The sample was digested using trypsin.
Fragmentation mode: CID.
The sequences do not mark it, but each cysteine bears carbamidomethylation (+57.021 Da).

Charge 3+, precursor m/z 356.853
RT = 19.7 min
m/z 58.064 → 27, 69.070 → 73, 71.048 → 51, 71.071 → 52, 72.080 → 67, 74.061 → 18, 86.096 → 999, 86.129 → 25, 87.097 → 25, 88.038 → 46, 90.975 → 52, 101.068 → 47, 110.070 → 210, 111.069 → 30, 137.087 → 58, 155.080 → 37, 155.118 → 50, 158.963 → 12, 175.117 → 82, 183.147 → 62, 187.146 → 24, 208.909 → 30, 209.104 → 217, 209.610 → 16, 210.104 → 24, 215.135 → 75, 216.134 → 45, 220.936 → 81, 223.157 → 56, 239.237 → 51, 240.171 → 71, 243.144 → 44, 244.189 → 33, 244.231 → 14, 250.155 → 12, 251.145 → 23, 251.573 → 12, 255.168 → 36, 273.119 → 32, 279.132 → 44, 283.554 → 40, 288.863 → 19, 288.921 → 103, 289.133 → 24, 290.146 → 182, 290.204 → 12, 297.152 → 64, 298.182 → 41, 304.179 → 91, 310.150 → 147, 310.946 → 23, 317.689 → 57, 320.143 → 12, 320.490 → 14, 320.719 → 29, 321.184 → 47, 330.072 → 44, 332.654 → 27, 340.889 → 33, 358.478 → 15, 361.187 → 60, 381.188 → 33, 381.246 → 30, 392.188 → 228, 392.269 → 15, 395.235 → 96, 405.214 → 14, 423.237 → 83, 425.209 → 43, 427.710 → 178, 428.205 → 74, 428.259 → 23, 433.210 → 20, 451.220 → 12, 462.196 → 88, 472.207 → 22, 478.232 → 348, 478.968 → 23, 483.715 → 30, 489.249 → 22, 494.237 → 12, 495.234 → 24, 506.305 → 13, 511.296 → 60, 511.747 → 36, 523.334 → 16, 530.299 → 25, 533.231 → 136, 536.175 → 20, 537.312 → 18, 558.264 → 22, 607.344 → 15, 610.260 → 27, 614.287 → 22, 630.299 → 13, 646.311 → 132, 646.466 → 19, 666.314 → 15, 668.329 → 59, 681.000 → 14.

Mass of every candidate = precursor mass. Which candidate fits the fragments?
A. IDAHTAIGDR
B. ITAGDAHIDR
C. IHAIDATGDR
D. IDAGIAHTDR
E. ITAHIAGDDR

Answer E: ITAHIAGDDR. Counting the matched b and y ions gives 3 for A, 7 for B, 4 for C, 3 for D and 12 for E.

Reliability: high
Annotated peaks: 86.096: L/I immonium; 478.232: y9 2+; 392.188: y7 2+; 209.104: internal AH; 110.070: H immonium; 290.146: y2; 427.710: y8 2+; 310.150: internal TAH; 533.231: y5; 646.311: y6; 395.235: a4; 304.179: b6 2+; 462.196: y4; 423.237: b4; 175.117: y1; 215.135: b2; 88.038: D immonium; 273.119: y2-NH3; 187.146: a2; 74.061: T immonium; 607.344: b6